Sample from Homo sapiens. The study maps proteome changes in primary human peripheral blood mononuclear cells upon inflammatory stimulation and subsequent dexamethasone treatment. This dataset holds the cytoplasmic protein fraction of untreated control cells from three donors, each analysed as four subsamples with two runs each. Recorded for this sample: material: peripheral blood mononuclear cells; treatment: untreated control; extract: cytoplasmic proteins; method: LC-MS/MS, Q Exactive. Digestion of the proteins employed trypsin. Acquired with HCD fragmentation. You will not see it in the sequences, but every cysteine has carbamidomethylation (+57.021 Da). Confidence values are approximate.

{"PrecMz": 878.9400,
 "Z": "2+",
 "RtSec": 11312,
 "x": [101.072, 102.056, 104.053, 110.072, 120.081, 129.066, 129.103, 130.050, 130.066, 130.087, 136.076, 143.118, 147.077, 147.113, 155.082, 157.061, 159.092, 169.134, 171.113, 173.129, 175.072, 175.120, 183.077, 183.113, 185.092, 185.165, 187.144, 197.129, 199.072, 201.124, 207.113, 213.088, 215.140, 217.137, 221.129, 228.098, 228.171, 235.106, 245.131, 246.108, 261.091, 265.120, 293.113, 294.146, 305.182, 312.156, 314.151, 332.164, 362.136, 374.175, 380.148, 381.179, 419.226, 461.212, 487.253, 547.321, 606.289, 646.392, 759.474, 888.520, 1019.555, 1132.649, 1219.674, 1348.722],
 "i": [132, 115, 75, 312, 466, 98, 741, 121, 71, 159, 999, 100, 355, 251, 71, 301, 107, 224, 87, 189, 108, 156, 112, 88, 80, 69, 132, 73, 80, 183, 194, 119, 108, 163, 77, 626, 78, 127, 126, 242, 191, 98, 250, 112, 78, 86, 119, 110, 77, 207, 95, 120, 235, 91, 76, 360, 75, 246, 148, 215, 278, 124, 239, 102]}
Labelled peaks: 102.056 imm. E, 104.053 imm. M, 129.103 y1-H2O, 130.087 y1-NH3, 136.076 imm. Y, 147.077 a2, 147.113 y1, 157.061 b2-H2O, 175.072 b2, 201.124 y2-NH3, 207.113 internal AY-CO, 217.137 internal LM-CO, 228.098 b3-H2O, 228.171 internal VK, 235.106 internal AY, 245.131 internal LM, 246.108 b3, 261.091 internal ME, 265.120 internal YE-CO, 293.113 internal YE, 305.182 y3, 314.151 internal SLM-H2O, 332.164 internal SLM, 362.136 internal YES-H2O, 374.175 internal LME, 380.148 internal YES, 419.226 y4, 547.321 y5, 646.392 y6, 759.474 y7, 888.520 y8, 1019.555 y9, 1132.649 y10, 1219.674 y11, 1348.722 y12
Matches:
1. SSAYESLMEIVKNSAK (prob. 99%)
Modifications: none | Monoisotopic mass: 1755.8713 Da | Precursor error: -3.3 ppm | Explained intensity: 69% | Bonds covered: 13 of 15 | Protein match: Importin subunit beta-1 (KPNB1, Q14974) | Protein positions: 526-541 | Taxon: Homo sapiens | Neutral mass: 1755.865 Da | Order not fixed by the main ion series: S14-A15